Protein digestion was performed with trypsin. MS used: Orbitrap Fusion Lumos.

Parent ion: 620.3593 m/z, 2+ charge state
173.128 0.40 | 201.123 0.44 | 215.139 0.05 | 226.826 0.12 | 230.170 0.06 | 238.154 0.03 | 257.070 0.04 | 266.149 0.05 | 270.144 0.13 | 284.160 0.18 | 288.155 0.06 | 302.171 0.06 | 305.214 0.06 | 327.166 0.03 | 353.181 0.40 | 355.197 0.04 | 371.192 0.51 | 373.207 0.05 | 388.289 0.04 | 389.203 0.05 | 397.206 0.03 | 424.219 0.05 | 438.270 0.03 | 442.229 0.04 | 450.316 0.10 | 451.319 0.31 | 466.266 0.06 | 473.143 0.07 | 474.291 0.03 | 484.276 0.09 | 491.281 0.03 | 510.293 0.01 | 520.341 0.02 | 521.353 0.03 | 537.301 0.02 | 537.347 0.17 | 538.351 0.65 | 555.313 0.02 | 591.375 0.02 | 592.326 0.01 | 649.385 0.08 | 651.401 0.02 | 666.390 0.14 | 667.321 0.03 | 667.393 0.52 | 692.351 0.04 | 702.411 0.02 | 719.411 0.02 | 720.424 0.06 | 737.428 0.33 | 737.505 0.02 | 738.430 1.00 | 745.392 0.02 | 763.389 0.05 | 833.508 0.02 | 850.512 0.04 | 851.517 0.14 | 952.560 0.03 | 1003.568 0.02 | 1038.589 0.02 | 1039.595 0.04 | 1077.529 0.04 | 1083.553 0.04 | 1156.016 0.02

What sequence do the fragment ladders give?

The precursor, m/z 620.3593 with charge state 2+, has neutral mass 1238.704 Da.

With water plus a proton (19.018) as the starting point, the y ladder from the C-terminus reads:
y1 451.319: +432.301 = K(+304.21)
y2 538.351: +87.032 = S
y3 667.393: +129.042 = E
y4 738.430: +71.037 = A
y5 851.517: +113.087 = L/I
y6 952.560: +101.043 = T
y7 1039.595: +87.035 = S
Going from the last y ion to the whole peptide (MH+): 200.12 = tentatively L/I + S, or T + V, order unknown

For the b series, read from the N-terminus and start from a proton (1.007):
b2 201.123: +200.116 = tentatively L/I + S, or T + V, order unknown
b3 288.155: +87.032 = S
b4 389.203: +101.048 = T

Together the steps give [gap 200.116]STLAESK[TMTpro], with each open stretch written as its mass. L = Leu or Ile.

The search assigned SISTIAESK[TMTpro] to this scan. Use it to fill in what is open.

200.116: SI, 200.116 by calculation
The whole peptide comes to 1238.704 Da, against 1238.704 measured.

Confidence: 99%
Peaks accounted for: 173.13 = a(2), 201.12 = b(2), 215.14 = internal TI, 270.14 = b(3)-H2O, 284.16 = internal IST-H2O, 288.16 = b(3), 302.17 = internal IST, 305.21 = whole tag, 371.19 = b(4)-H2O, 373.21 = internal STIA, 389.20 = b(4), 451.32 = y(1), 484.28 = b(5)-H2O, 520.34 = y(2)-H2O, 538.35 = y(2), 555.31 = b(6)-H2O, 649.39 = y(3)-H2O, 667.39 = y(3), 720.42 = y(4)-H2O, 738.43 = y(4), 833.51 = y(5)-H2O, 851.52 = y(5), 952.56 = y(6), 1039.60 = y(7)